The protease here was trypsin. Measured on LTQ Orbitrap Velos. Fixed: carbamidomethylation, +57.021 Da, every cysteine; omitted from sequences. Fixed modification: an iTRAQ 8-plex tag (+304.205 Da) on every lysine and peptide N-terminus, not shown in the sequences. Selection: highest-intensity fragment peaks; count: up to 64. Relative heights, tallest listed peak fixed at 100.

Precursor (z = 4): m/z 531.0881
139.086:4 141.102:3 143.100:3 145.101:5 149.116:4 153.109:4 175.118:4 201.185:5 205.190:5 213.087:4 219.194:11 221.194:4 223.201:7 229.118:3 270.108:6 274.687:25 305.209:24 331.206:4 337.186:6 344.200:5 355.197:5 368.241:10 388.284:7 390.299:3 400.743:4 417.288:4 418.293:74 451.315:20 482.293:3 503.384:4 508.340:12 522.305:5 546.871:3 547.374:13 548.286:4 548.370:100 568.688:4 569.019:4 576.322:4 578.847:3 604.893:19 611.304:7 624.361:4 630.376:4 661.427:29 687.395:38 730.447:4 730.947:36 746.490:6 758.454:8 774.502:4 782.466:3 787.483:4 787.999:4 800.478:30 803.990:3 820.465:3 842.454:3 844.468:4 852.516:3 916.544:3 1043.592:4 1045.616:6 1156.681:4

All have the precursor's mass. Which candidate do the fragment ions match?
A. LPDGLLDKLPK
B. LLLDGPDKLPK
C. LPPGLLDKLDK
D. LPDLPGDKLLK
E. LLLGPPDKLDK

Chosen: A (LPDGLLDKLPK). In terms of matched b and y ions, the counts are 16 for A, 10 for B, 5 for C, 7 for D and 4 for E.

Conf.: almost certain
What each peak is: {"y2": 548.370, "b1": 418.293, "b4": 687.395, "b8²⁺": 730.947, "b5": 800.478, "y6²⁺": 661.427, "y2²⁺": 274.687, "cleaved tag": 305.209, "y1": 451.315, "y5²⁺": 604.893, "y4²⁺": 547.374, "internal PDGLLD": 611.304, "y8²⁺": 746.490, "internal PDG": 270.108, "y10³⁺ M+1": 569.019, "internal LLDK": 774.502, "b3": 630.376, "y10³⁺": 568.688, "b9²⁺": 787.483, "internal PD": 213.087, "a1": 390.299, "y9²⁺": 803.990, "internal LD": 229.118, "b5-H2O": 782.466, "y10²⁺": 852.516}